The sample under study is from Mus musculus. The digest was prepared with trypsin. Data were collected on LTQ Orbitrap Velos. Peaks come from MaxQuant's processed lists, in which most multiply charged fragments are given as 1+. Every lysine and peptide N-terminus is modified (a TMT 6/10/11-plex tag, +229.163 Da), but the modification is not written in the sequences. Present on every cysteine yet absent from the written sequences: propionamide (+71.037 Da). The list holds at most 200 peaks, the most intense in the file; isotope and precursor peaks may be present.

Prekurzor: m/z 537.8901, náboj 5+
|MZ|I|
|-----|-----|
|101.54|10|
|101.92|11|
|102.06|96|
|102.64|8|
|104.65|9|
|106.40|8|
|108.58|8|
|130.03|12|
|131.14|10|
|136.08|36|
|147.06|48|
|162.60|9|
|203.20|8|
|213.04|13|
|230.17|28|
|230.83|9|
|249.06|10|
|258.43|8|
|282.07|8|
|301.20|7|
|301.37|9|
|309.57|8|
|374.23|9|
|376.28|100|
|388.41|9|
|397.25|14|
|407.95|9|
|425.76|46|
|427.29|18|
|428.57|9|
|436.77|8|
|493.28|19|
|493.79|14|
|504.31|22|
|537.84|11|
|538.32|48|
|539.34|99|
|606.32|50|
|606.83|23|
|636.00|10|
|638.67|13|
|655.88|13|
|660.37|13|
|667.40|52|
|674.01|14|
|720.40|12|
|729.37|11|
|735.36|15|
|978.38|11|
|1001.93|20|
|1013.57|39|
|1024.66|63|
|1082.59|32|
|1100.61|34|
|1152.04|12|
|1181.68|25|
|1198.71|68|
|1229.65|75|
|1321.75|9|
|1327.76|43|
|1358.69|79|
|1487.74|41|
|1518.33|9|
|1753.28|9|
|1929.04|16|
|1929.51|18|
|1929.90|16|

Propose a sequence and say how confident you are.
IIHEAGYSEEECKQYK (confidence 0.99)

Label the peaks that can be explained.
376.28 [y1+], 102.06 [imm(E)], 1358.69 [b10+], 1229.65 [b9+], 1198.71 [y5+], 1024.66 [y4+], 667.40 [y3+], 606.32 [b9-H2O++], 425.76 [b6++], 1327.76 [y6+], 1487.74 [b11+], 1013.57 [b7+], 136.08 [imm(Y)], 1100.61 [b8+], 1082.59 [b8-H2O+], 230.17 [intact tag], 1181.68 [y5-NH3+], 735.36 [b11-H2O++], 397.25 [b5++], 660.37 [int(CKQ)], 655.88 [y6-NH3++], 131.14 [tag reporter]

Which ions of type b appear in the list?
b5, b6, b7, b8, b9, b10 and b11.